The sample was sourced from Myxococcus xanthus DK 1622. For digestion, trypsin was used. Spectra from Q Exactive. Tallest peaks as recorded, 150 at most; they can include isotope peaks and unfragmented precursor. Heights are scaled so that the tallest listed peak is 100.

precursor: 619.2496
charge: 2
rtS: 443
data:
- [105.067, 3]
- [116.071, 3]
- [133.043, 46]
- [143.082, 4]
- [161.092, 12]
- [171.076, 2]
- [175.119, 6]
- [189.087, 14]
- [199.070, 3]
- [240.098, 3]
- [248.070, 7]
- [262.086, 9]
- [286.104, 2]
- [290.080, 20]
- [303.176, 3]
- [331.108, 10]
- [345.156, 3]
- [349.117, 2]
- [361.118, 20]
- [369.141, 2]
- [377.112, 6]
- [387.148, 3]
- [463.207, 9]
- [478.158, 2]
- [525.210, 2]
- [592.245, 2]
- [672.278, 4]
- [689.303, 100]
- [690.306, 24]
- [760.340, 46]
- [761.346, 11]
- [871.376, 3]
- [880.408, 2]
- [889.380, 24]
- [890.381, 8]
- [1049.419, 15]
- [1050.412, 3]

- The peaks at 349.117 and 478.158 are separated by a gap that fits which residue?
  Between the peaks lies a gap of 129.041, matching glutamate (E), for which the residue mass is 129.043.

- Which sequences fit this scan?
  1. TSC[+57.0215]EAPEC[+57.0215]QR | 99%

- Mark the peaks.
  133.043: immonium C(cam), 161.092: a2, 171.076: b2-H2O, 175.119: y1, 189.087: b2, 248.070: int. SC[+57.0215], 262.086: int. C[+57.0215]E-CO, 290.080: int. C[+57.0215]E, 303.176: y2, 331.108: b3-H2O, 345.156: y5++, 349.117: b3, 361.118: int. C[+57.0215]EA, 377.112: int. SC[+57.0215]E, 463.207: y3, 478.158: b4, 525.210: y8++, 592.245: y4, 672.278: y5-NH3, 689.303: y5, 690.306: y5 M+1, 760.340: y6, 761.346: y6 M+1, 871.376: y7-H2O, 889.380: y7, 890.381: y7 M+1, 1049.419: y8

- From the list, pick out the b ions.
  b2, b3 and b4.

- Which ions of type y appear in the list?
  y1, y2, y3, y4, y5, y6, y7 and y8.